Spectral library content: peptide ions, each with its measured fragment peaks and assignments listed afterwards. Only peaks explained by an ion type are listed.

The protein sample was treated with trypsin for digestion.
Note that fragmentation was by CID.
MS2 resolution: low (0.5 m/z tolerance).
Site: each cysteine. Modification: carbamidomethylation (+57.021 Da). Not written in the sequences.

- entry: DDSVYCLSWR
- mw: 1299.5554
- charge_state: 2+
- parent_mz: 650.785
#Peak m/z,Height,assignment
299.97,295,b3-H2O
361.07,323,y2
398.98,394,b4-H2O
416.95,197,b4
448.04,482,y3
535.74,380,y8^2
561.03,172,y4
562.03,205,b5-H2O
580.05,170,b5
641.31,776,precursor-H2O^2
721.08,332,y5
740.05,175,b6
884.08,999,y6
885.09,672,y6 isotope
END
Probability: 0.99

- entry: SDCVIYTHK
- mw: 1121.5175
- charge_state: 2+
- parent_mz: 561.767
#Peak m/z,Height,assignment
284.10,110,y2
362.97,271,b3
385.11,238,y3
460.47,779,y7^2
518.18,135,y8^2
547.11,138,a5
548.07,763,y4
549.10,248,y4 isotope
552.40,999,precursor-H2O^2
575.12,175,b5
643.18,140,y5-H2O
661.13,903,y5
662.11,411,y5 isotope
760.16,390,y6
761.14,205,y6 isotope
920.19,146,y7
END
Probability: 0.99